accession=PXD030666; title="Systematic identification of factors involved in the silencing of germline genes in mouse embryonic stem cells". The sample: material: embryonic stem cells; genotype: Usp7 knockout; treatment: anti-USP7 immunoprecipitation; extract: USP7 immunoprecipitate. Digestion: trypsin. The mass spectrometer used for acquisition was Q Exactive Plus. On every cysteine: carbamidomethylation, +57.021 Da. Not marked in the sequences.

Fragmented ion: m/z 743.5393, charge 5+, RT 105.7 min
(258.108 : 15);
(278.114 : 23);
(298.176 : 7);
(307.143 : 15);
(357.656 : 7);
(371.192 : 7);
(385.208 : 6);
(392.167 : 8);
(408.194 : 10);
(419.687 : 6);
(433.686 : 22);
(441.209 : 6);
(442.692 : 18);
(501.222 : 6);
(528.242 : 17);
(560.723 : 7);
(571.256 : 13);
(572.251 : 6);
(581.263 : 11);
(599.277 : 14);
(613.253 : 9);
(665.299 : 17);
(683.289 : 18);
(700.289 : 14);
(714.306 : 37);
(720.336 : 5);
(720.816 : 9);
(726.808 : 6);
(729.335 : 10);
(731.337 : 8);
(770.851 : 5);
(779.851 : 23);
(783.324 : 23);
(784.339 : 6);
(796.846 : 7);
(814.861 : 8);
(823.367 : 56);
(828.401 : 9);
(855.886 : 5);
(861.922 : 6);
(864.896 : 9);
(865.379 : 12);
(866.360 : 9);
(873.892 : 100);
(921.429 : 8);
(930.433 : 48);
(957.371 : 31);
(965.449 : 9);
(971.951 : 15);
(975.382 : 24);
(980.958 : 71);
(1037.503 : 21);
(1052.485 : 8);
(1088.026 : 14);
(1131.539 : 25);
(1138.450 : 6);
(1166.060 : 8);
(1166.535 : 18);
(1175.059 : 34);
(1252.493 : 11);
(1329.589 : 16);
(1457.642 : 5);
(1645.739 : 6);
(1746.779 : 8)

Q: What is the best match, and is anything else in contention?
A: TPQNSADCTYNLSSTLTLTSTQYNSHKEYTCK 98%

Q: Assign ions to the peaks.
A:
mz,ion
278.114,internal-YN
307.143,y2
408.194,y3
441.209,b4
528.242,b5
571.256,y4
581.263,b6-H2O
599.277,b6
665.299,y10^2
714.306,b7
720.816,y11-NH3^2
729.335,y11^2
770.851,y12-H2O^2
779.851,y12^2
814.861,y13-NH3^2
823.367,y13^2
828.401,y6
864.896,y14-H2O^2
865.379,y14-NH3^2
873.892,y14^2
921.429,y15-H2O^2
930.433,y15^2
957.371,b9-H2O
965.449,y7
971.951,y16-H2O^2
975.382,b9
980.958,y16^2
1037.503,y17^2
1052.485,y8
1088.026,y18^2
1131.539,y19^2
1138.450,b10
1166.060,y20-H2O^2
1166.535,y9
1175.059,y20^2
1252.493,b11
1329.589,y10
1457.642,y11
1645.739,y13
1746.779,y14